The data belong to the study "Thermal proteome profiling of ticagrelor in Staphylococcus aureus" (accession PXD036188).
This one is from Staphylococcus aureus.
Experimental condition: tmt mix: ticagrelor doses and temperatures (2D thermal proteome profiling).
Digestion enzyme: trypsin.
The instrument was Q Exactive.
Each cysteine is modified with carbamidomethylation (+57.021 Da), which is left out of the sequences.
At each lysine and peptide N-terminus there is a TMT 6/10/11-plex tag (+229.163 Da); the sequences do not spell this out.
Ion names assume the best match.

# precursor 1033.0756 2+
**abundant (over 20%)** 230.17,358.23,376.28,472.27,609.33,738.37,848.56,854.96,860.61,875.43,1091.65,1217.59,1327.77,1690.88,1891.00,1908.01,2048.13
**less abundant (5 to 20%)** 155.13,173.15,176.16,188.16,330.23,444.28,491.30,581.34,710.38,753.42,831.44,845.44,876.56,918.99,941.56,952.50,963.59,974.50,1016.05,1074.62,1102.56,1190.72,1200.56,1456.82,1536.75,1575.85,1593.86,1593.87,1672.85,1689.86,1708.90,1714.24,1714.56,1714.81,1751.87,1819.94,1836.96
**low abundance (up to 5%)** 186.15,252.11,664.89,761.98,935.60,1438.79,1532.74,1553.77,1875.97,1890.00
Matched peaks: y1 (376.28), y2 (491.30), y3 (848.56), y4 (963.59), y5 (1091.65), y6 (1190.72), y7 (1327.77), y8 (1456.82), y9 (1593.87), b1 (358.23), b2 (472.27), b3 (609.33), b4 (738.37), b5 (875.43), b6 (974.50), b7 (1102.56), b8 (1217.59), b10++ (845.44), y5-NH3 (1074.62), b8-NH3 (1200.56), b10-NH3 (1672.85), a1 (330.23), a2 (444.28), a3 (581.34), a4 (710.38), internal-NH (252.11), tag ion (230.17)
Shortlist:
1. QNHEHVQDKDK (confidence 0.99)
Mods: only the fixed ones
Elemental formula: C80[13C]12H148N23[15N]3O27
Mass error: +2.2 ppm
Intensity explained: 58%
Bonds covered: 10 of 10
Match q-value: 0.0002
Organism: Staphylococcus aureus
Measured neutral mass: 2064.137 Da
Residues whose order the peaks leave open: none